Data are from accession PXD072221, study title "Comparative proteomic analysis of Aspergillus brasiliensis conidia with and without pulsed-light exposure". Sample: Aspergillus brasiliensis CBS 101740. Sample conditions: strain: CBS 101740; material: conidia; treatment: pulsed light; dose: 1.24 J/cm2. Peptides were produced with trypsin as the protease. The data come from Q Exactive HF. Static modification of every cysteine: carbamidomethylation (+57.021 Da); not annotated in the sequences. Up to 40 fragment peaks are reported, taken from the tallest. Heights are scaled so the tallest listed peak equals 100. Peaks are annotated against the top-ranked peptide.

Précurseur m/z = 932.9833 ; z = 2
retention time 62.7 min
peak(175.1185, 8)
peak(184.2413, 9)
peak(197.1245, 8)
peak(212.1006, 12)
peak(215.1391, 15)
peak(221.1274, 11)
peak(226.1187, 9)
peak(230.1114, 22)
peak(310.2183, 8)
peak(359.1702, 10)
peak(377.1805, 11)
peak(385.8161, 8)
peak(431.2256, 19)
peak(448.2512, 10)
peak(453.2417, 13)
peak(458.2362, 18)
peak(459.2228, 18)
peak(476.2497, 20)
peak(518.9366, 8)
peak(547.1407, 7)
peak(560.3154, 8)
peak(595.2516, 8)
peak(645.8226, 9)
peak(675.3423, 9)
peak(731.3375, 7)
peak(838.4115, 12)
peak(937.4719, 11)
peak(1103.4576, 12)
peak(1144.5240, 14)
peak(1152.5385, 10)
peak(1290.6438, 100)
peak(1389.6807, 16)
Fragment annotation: [(212.10, "b2-H2O"), (226.12, "PQ internal"), (230.11, "b2"), (359.17, "b3-H2O"), (377.18, "b3"), (448.25, "a4"), (453.24, "VPQQ internal"), (458.24, "b4-H2O"), (459.22, "b4-NH3"), (476.25, "b4"), (560.32, "y4"), (645.82, "y10++"), (675.34, "y5"), (838.41, "y6"), (937.47, "y7"), (1290.64, "y10")]
Proposed sequence: QTFVVPQQVYDLYHK - near certain
Modifications: none | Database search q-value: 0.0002 | Protein: Transketolase (ASPBRDRAFT_194499, A0A1L9UPI5) | Residues: 286-300 | Observed mass: 1863.952 Da